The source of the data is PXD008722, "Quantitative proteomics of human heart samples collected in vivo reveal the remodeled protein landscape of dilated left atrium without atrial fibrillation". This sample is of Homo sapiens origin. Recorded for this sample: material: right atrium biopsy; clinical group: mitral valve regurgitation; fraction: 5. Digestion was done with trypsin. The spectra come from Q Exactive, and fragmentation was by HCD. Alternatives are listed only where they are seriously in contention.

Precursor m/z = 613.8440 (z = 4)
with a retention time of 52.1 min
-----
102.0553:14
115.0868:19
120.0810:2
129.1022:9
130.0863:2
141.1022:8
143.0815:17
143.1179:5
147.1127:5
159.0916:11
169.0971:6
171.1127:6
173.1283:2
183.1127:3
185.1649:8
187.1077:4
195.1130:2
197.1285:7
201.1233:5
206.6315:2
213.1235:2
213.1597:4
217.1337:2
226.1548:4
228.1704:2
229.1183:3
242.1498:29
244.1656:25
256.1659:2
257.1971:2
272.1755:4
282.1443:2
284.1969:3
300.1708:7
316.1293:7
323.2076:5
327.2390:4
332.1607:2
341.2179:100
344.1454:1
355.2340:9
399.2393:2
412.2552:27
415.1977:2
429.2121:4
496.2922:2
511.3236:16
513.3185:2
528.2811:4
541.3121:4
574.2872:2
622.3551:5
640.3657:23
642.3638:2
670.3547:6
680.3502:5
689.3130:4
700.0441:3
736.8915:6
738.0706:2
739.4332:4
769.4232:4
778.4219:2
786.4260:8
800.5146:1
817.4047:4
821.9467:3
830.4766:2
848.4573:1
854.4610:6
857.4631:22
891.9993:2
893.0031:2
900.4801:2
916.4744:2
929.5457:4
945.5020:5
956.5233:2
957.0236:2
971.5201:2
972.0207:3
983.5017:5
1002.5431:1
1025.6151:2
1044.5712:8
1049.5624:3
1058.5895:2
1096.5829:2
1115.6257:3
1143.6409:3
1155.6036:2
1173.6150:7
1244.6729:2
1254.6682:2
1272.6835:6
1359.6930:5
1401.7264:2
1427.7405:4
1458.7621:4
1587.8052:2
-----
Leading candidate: AAVLWEVKKPFSIEDVEVAPPK
Certainty: confident
Mods: none
Explained intensity: 81%
Bond coverage: 18 of 21
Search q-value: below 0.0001
Measured neutral mass: 2451.347 Da
Stretches of unproven order: P10-S12
Assigned peaks: 147.1127: y1, 244.1656: y2, 341.2179: y3, 171.1127: y3 2+, 412.2552: y4, 206.6315: y4 2+, 511.3236: y5, 256.1659: y5 2+, 640.3657: y6, 739.4332: y7, 854.4610: y8, 983.5017: y9, 1096.5829: y10, 1427.7405: y13, 778.4219: y14 2+, 891.9993: y16 2+, 956.5233: y17 2+, 1049.5624: y18 2+, 700.0441: y18 3+, 143.0815: b2, 242.1498: b3, 355.2340: b4, 541.3121: b5, 670.3547: b6, 769.4232: b7, 1025.6151: b9, 857.4631: b15 2+, 971.5201: b17 2+, 129.1022: y1-H2O, 130.0863: y1-NH3, 226.1548: y2-H2O, 323.2076: y3-H2O, 622.3551: y6-H2O, 848.4573: b15-H2O 2+, 115.0868: a2, 327.2390: a4, 513.3185: a5, 642.3638: a6, 141.1022: internal AP-CO, 169.0971: internal AP, 173.1283: internal SI-CO, 183.1127: internal SI-H2O, 185.1649: internal VL-CO, 195.1130: internal PP, 201.1233: internal SI, 213.1597: internal VL, 228.1704: internal VK, 229.1183: internal EV, 257.1971: internal KK, 272.1755: internal LW-CO, 284.1969: internal AVL, 300.1708: internal LW, 316.1293: internal WE, 332.1607: internal PFS, 344.1454: internal EDV, 399.2393: internal VLW, 415.1977: internal WEV, 429.2121: internal LWE, 528.2811: internal VLWE, 574.2872: internal PFSIE, 689.3130: internal PFSIED, 102.0553: imm(E), 120.0810: imm(F), 159.0916: imm(W), 957.0236: y17 2+ M+1, 972.0207: b17 2+ M+1